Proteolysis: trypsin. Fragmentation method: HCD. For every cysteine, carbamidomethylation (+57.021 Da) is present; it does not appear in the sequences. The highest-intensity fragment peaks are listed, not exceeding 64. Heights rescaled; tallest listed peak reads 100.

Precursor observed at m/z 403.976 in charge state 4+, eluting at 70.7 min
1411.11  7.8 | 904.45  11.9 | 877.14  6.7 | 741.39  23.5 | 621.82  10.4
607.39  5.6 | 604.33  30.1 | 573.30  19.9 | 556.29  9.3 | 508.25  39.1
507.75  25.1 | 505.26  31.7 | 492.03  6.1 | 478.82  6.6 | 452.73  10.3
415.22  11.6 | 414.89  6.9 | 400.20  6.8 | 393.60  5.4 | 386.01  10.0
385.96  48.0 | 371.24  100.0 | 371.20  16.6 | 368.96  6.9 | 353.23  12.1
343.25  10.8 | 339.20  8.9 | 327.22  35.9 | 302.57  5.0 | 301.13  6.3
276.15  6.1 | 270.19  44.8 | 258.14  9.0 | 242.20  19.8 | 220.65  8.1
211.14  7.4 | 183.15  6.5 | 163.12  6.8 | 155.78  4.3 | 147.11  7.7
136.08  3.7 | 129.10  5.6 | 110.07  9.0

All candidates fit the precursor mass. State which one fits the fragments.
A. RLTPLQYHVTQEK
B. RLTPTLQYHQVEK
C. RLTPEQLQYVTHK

Choose A, RLTPLQYHVTQEK.

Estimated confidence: confident, 99%
Peak labels:
- immonium H, 110.07
- y1-H2O, 129.10
- immonium Y, 136.08
- y1, 147.11
- int(PL-CO), 183.15
- int(PL), 211.14
- a2, 242.20
- y2-H2O, 258.14
- b2, 270.19
- y2, 276.15
- int(YH), 301.13
- int(PLQ), 339.20
- a3, 343.25
- b3-H2O, 353.23
- y6++, 371.20
- b3, 371.24
- int(YHV), 400.20
- y10+++, 414.89
- y7++, 452.73
- y4, 505.26
- y8-H2O++, 507.75
- y8-NH3++, 508.25
- y9++, 573.30
- y5, 604.33
- y10++, 621.82
- y6, 741.39
- y7, 904.45